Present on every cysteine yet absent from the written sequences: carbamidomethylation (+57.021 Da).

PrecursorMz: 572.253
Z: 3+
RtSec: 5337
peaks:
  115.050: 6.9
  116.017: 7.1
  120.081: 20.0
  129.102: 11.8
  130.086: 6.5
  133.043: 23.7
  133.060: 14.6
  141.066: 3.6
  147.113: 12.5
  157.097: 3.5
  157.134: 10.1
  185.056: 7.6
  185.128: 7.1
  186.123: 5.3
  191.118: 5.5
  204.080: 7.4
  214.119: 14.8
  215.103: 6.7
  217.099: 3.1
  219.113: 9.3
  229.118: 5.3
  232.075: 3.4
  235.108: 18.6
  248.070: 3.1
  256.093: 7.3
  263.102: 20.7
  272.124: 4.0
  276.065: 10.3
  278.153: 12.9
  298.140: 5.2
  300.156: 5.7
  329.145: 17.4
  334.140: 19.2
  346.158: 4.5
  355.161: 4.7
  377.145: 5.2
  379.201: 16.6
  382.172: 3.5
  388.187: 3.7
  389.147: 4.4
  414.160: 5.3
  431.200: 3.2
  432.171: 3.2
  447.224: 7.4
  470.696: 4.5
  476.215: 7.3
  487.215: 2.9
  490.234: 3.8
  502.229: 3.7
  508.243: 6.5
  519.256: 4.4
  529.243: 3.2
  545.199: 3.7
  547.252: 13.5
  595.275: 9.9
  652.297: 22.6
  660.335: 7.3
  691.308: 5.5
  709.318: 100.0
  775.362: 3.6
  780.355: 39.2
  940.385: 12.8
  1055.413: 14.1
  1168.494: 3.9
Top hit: GGVDFALDCAGGSETMK
ID confidence: firm
Formula: C70H111N19O27S2 | Theoretical neutral mass: 1713.7338 Da | Matched intensity: 89% | Source protein: All-trans-retinol dehydrogenase [NAD(+)] ADH4 (ADH4, P08319) | Location: 266-282 | Neutral mass: 1713.737 Da
Peaks accounted for:
y1: 147.113
y2: 278.153
y3: 379.201
y4: 508.243
y5: 595.275
y5^2+: 298.140
y6: 652.297
y7: 709.318
y7^2+: 355.161
y8: 780.355
y9: 940.385
y9^2+: 470.696
y10: 1055.413
y11: 1168.494
b2: 115.050
b3: 214.119
b4: 329.145
b5: 476.215
b6: 547.252
b7: 660.335
b8: 775.362
y1-H2O: 129.102
y1-NH3: 130.086
y4-H2O: 490.234
y7-H2O: 691.308
y7-H2O^2+: 346.158
y8-NH3^2+: 382.172
b6-H2O: 529.243
a3: 186.123
a6: 519.256
int GV: 157.097
int AL-CO: 157.134
int AL: 185.128
int FA-CO: 191.118
int CA-CO: 204.080
int VD: 215.103
int FA: 219.113
int LD: 229.118
int CA: 232.075
int DF-CO: 235.108
int DC-CO: 248.070
int DF: 263.102
int GVD: 272.124
int DC: 276.065
int ALD: 300.156
int DFA: 334.140
int LDC: 389.147
int DFAL: 447.224
Imm-F: 120.081
Imm-C(cam): 133.043

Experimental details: Sample organism: Homo sapiens. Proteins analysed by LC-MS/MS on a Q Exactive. Sample details: method: Q Exactive, LC-MS/MS. Protease used: trypsin. Peptide fragmentation: HCD.